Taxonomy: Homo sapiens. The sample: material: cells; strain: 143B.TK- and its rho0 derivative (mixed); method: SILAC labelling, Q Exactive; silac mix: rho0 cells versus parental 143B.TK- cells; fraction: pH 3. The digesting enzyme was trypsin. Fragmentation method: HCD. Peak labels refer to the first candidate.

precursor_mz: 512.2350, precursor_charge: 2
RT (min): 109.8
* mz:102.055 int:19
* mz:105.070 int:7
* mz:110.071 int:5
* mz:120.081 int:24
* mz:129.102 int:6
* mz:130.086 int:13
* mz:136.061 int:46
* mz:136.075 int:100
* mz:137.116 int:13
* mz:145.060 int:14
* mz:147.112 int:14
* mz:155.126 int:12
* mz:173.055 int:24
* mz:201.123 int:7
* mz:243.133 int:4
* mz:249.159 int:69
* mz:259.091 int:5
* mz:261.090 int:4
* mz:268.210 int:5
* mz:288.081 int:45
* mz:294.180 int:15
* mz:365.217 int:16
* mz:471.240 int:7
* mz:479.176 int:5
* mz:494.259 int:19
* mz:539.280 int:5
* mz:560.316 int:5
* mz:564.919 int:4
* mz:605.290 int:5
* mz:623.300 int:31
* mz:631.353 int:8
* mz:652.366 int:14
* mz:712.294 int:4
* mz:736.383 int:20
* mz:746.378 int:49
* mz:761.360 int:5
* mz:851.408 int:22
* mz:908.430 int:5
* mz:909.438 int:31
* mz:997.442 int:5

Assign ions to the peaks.
y1 +K	147.11
y2 +F	294.18
y3 +A	365.22
y4 +E	494.26
y5 +E	623.30
y6 +L	736.38
y7 +D	851.41
y8 +G	908.43
b2 +N[+0.9840]G	173.06
b3 +D	288.08
y1-H2O	129.10
y1-NH3	130.09
y5-H2O	605.29
a2	145.06
immonium E	102.06
immonium F	120.08

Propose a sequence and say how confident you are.
* N[+0.9840]GDLEEAFK, 99%

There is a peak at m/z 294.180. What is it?
m/z: 294.180 | Ion: y2 | Description: the last 2 residues (FK), charge 1+